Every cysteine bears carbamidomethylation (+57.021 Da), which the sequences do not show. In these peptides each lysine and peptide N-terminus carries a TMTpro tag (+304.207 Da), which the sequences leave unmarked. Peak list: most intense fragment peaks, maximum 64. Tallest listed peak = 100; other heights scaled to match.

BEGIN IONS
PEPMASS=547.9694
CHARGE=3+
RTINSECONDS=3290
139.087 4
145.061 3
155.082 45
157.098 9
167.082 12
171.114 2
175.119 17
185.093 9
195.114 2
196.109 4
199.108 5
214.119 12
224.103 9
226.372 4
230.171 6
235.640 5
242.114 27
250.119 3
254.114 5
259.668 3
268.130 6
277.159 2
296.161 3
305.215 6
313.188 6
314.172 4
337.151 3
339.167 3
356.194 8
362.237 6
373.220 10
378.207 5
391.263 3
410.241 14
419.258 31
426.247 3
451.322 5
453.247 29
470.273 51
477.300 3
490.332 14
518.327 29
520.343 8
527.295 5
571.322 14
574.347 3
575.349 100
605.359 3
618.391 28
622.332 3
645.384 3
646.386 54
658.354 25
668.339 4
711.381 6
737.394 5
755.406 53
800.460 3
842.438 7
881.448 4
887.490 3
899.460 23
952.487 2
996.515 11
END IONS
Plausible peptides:
1) GGVGAPGSPSTPPTR 0.99
Theoretical neutral mass: 1640.8807 Da
Precursor mass error: +3.5 ppm
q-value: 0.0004
Protein: Protein phosphatase 1H (Ppm1h, Q5M821)
Residues: 213-227
Protein's organism: Rattus norvegicus
Measured neutral mass: 1640.886 Da
Peak assignments: 145.061 -> int(GS); 155.082 -> int(PG); 157.098 -> int(GV); 167.082 -> int(SP-H2O); 171.114 -> int(TP-CO); 175.119 -> y1; 185.093 -> int(SP); 195.114 -> int(PP); 199.108 -> int(TP); 214.119 -> int(GVG); 224.103 -> int(PGS-H2O); 235.640 -> y4²⁺; 242.114 -> int(PGS); 277.159 -> y5-H2O²⁺; 296.161 -> int(TPP); 305.215 -> whole tag; 339.167 -> int(PGSP); 356.194 -> y3-NH3; 362.237 -> b1; 373.220 -> y3; 378.207 -> y7²⁺; 391.263 -> a2; 419.258 -> b2; 453.247 -> y4-NH3; 470.273 -> y4; 490.332 -> a3; 518.327 -> b3; 571.322 -> y5; 575.349 -> b4; 618.391 -> a5; 646.386 -> b5; 658.354 -> y6; 737.394 -> y7-H2O; 755.406 -> y7; 800.460 -> b7; 842.438 -> y8; 881.448 -> y9-H2O; 887.490 -> b8; 899.460 -> y9; 996.515 -> y10

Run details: Organism: Rattus norvegicus. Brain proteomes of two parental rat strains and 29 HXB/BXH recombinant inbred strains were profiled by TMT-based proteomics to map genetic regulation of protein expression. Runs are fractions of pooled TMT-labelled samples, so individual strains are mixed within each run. The sample: material: whole brain. Proteins were digested with trypsin. Instrument: Orbitrap Fusion; fragmentation: HCD.